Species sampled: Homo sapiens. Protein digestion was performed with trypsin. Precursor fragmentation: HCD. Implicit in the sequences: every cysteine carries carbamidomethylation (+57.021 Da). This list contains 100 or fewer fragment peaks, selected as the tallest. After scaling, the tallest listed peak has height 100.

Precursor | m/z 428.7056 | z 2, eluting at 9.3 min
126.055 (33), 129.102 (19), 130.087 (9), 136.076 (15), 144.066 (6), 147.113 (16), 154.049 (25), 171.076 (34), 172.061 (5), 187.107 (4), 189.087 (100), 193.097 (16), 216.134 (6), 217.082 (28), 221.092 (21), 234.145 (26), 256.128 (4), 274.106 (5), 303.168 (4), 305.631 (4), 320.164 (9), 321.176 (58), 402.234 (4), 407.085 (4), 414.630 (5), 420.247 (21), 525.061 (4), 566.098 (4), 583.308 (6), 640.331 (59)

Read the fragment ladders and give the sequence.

The 2+ precursor ion, m/z 428.7056, has neutral mass 855.397 Da.

y series, reading in from the C-terminus, initial value water plus a proton (19.018):
y1 147.113: +128.095 = K
y2 234.145: +87.032 = S
y3 321.176: +87.031 = S
y4 420.247: +99.071 = V
y5 583.308: +163.061 = Y
y6 640.331: +57.023 = G
From the final y ion to the full peptide (MH+): 216.07 = maybe D + T, or E + S; order not shown

Reading from the N-terminal end, the b series starts at a proton (1.007):
b2 217.082: +216.075 = maybe D + T, or E + S; order not shown
b3 274.106: +57.024 = G

Sequence with mass gaps: (216.075 Da)GYVSSK.

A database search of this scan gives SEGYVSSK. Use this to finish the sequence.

216.075 = SE (calculated 216.075)
Total: 855.397 Da calculated, 855.397 Da from the precursor.

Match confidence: 0.99
Fragment assignments: y1-H2O 129.102 | y1-NH3 130.087 | immonium Y 136.076 | y1 147.113 | internal VS 187.107 | a2 189.087 | internal GY-CO 193.097 | y2-H2O 216.134 | b2 217.082 | internal GY 221.092 | y2 234.145 | b3 274.106 | y3-H2O 303.168 | y3 321.176 | y4-H2O 402.234 | y4 420.247 | y5 583.308 | y6 640.331